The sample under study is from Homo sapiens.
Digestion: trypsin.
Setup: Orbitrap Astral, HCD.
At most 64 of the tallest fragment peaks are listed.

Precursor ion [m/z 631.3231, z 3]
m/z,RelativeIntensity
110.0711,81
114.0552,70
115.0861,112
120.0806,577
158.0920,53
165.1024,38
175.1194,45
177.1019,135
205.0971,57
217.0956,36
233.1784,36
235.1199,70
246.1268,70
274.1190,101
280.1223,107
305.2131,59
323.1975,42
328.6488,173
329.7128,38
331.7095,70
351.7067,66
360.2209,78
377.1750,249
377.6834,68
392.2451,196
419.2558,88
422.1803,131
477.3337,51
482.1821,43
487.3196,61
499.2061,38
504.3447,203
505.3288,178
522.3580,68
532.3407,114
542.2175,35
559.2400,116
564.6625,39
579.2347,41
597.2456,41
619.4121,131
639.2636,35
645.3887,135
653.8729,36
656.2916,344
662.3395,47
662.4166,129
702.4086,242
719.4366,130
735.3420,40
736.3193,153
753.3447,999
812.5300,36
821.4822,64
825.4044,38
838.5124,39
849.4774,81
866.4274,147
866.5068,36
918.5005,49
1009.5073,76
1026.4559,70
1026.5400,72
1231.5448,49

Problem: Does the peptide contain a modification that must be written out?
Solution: Yes. The peptide carries the following: a TMTpro tag on the N-terminus, citrullination on R3, carbamidomethylation on C6 and carbamidomethylation on C11.

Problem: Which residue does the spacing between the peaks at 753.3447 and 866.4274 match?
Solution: gap=113.0827; residue=leucine or isoleucine (L/I); residue mass=113.0841

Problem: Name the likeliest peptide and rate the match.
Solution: [TMTpro]-SIR[Deamidated]GFC[Carbamidomethyl]LPPHC[Carbamidomethyl]SR - 90%

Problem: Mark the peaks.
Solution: 175.1194 = y1+ | 422.1803 = y3+ | 559.2400 = y4+ | 280.1223 = y4++ | 656.2916 = y5+ | 328.6488 = y5++ | 753.3447 = y6+ | 377.1750 = y6++ | 866.4274 = y7+ | 1026.4559 = y8+ | 392.2451 = b1+ | 505.3288 = b2+ | 662.4166 = b3+ | 331.7095 = b3++ | 719.4366 = b4+ | 360.2209 = b4++ | 866.5068 = b5+ | 1026.5400 = b6+ | 158.0920 = y1-NH3+ | 542.2175 = y4-NH3+ | 639.2636 = y5-NH3+ | 736.3193 = y6-NH3+ | 487.3196 = b2-H2O+ | 645.3887 = b3-NH3+ | 323.1975 = b3-NH3++ | 702.4086 = b4-NH3+ | 351.7067 = b4-NH3++ | 849.4774 = b5-NH3+ | 1009.5073 = b6-NH3+ | 477.3337 = a2+ | 838.5124 = a5+ | 177.1019 = GF-CO internal | 205.0971 = GF internal | 235.1199 = PH internal | 246.1268 = C[Carbamidomethyl]L-CO internal | 274.1190 = C[Carbamidomethyl]L internal | 482.1821 = PHC[Carbamidomethyl]S internal | 579.2347 = PPHC[Carbamidomethyl]S internal | 110.0711 = immonium H | 120.0806 = immonium F | 305.2131 = tag ion

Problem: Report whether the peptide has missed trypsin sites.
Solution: It has none.

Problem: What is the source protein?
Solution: Creatine kinase B-type (CKB, P12277), residues 136 to 148.

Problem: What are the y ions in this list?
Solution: y1, y3, y4, y5, y6, y7 and y8.